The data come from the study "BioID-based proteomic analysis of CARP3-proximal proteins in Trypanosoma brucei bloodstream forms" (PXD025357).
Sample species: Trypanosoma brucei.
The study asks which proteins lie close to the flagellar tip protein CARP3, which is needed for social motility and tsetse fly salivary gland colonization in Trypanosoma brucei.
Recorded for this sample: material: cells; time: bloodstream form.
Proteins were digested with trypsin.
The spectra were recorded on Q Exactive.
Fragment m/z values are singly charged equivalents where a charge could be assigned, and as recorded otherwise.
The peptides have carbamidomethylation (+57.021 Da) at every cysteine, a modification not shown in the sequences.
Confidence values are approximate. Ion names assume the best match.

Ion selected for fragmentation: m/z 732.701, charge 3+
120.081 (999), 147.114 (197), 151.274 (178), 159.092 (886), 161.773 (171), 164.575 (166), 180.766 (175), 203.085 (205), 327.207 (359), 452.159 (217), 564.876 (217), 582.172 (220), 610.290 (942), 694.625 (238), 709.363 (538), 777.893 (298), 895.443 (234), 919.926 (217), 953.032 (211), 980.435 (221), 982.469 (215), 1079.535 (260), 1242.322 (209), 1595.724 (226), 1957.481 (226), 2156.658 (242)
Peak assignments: y(5) (610.290), y(6) +V (709.363), y(7) +W (895.443), y(8) +S (982.469), y(9) +P (1079.535), b(2) +AM (203.085), Imm-F (120.081), Imm-W (159.092)
Match: AMIANFIAVDAPSWVSNFSR
Estimated probability: 90%
Elemental formula: C100H150N26O28S
Monoisotopic mass: 2195.0834 Da
Matched intensity: 52%
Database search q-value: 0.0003
Precursor neutral mass: 2195.081 Da
Residues whose order the peaks leave open: A1-M2, I3-A11, S16-R20